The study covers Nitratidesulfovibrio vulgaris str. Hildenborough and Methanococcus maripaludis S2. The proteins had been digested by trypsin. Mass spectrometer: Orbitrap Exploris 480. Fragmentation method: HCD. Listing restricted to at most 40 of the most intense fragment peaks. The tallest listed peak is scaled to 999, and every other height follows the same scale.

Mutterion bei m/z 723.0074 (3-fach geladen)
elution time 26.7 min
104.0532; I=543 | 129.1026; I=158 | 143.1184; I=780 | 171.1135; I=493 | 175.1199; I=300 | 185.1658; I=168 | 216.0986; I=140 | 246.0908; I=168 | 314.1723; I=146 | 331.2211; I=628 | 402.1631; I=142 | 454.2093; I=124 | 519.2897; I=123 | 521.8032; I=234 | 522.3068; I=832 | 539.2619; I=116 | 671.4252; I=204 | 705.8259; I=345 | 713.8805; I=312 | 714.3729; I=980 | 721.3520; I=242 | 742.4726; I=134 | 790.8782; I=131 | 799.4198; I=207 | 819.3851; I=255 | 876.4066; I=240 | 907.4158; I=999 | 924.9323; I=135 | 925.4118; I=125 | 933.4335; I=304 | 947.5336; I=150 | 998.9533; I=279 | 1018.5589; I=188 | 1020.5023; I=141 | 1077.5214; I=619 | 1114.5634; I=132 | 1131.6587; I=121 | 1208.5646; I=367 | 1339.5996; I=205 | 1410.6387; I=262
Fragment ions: 175.1199 is y1+ | 519.2897 is y4+ | 721.3520 is y6+ | 907.4158 is y8+ | 454.2093 is y8++ | 1020.5023 is y9+ | 1077.5214 is y10+ | 539.2619 is y10++ | 1208.5646 is y11+ | 1339.5996 is y12+ | 1410.6387 is y13+ | 705.8259 is y13++ | 790.8782 is y15++ | 819.3851 is y16++ | 876.4066 is y17++ | 933.4335 is y18++ | 998.9533 is y19++ | 171.1135 is b2+ | 143.1184 is a2+ | 246.0908 is internal MN | 104.0532 is M immonium
Peptide call: AVMNNGGIAMMGIGESDSEKR 0.99
Modified residues: none
Mass error: +6.3 ppm
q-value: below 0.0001
Protein: Cell division protein FtsZ (ftsZ, Q6LXB6)
Position in protein: 239-259
Protein's organism: Methanococcus maripaludis
Neutral mass: 2166.000 Da
Order taken from the database: A1-V2, G7-I8, G14-E15, S16-D17, S18-K20